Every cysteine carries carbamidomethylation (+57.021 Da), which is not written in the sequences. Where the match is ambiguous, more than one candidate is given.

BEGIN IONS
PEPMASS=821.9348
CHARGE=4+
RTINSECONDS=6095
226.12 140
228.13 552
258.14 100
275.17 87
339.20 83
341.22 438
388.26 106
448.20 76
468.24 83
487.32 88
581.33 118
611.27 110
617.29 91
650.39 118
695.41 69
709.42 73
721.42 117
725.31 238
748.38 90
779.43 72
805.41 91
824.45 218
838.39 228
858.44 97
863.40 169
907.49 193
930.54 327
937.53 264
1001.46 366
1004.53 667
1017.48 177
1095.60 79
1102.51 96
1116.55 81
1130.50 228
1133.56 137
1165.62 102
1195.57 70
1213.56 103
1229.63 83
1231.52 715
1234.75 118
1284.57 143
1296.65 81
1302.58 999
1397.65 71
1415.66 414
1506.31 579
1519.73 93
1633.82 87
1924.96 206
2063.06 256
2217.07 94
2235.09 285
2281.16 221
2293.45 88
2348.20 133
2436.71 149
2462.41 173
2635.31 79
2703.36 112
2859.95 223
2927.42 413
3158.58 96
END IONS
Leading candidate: DIKPQLELIEDEEKLKETEPGEAYVIQK
Estimated probability: 90%
Elemental formula: C146H238N34O51
Mass error: +0.8 ppm
Cleavages seen: 12 of 27
Protein: Microtubule-associated protein 1B (Map1b, P15205)
Protein positions: 846-873
Neutral mass: 3283.710 Da
Residues whose order the peaks leave open: D1-Q5, E10-E19, G21-E22, Q27-K28
Peaks accounted for: 258.14 y2-NH3 | 275.17 y2 | 339.20 b3-H2O | 388.26 y3 | 468.24 internal PQLE | 487.32 y4 | 581.33 b10-H2O 2+ | 617.29 internal PGEAYV | 650.39 y5 | 695.41 b6 | 721.42 y6 | 824.45 b7 | 907.49 y8 | 937.53 b8 | 1004.53 y9 | 1116.55 y10-NH3 | 2217.07 y19-H2O | 2235.09 y19 | 2281.16 b19 | 2348.20 y20 | 2635.31 b23 | 2703.36 y23
Probable co-eluting peptide: NLIATEYLNYEDGK/2 at m/z 821.90, with 228.13 b2 | 341.22 b3 | 448.20 y4 | 611.27 y5 | 725.31 y6 | 805.41 b7 | 838.39 y7 | 1001.46 y8 | 1130.50 y9 | 1302.58 y11 | 1415.66 y12

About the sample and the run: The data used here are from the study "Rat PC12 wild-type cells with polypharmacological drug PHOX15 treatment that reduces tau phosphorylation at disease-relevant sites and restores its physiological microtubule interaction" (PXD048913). In terms of species, the sample is from Rattus norvegicus. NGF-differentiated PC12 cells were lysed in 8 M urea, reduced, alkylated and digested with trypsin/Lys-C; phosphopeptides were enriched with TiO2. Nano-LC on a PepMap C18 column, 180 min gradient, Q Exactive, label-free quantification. Protein cleavage by trypsin. Note that the instrument was Q Exactive.